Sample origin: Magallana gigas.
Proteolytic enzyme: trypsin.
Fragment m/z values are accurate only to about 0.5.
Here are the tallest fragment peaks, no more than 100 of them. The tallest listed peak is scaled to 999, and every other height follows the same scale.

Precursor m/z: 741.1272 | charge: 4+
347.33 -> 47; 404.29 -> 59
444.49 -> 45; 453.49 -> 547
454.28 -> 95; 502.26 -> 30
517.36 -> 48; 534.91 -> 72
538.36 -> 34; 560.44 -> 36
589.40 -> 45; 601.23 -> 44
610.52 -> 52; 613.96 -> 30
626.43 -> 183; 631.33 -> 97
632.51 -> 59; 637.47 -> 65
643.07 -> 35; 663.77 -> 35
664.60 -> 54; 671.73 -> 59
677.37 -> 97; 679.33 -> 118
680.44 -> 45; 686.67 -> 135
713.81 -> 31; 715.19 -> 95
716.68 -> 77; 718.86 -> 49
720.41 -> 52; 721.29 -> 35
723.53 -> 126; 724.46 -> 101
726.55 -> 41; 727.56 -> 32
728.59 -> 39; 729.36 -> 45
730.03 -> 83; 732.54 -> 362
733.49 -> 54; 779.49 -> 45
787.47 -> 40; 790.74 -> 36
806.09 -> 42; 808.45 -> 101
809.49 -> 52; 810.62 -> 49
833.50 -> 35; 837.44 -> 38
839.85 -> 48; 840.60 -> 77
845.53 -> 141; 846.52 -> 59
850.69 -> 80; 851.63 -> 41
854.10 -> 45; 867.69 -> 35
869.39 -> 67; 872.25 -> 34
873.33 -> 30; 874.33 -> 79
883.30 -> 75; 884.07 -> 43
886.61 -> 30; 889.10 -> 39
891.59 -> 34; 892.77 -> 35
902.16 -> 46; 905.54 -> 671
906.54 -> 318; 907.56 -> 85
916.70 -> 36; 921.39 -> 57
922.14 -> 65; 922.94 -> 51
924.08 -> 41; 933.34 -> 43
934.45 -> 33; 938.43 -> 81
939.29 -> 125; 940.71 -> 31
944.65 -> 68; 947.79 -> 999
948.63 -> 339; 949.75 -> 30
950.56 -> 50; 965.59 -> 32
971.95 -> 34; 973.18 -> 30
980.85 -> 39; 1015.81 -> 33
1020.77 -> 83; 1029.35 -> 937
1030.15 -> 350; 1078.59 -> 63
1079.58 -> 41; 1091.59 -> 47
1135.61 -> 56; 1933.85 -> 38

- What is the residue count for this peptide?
  26 residues.

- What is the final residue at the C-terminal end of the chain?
  Lysine (K)

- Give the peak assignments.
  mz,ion
347.33,y3 +SIK
679.33,y6 +MNS
808.45,y7 +E
905.54,y8 +P
453.49,y8++
867.69,y15++
980.85,y17++ +II
502.26,b5
732.54,b13++
947.79,b17++
1029.35,b18++ +Y
869.39,b8-H2O
938.43,b17-H2O++
626.43,b17-H2O+++ or b17-NH3+++
686.67,b18+++ or y18-H2O+++
939.29,b25+++ or b17-NH3++
680.44,y6 iso1
809.49,y7 iso1
906.54,y8 iso1

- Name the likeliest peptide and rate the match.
    LSDSVKEQDIIVHTLSQYPEMNSSIK (0.99)

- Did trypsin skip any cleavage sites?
  Yes, 1: after K6.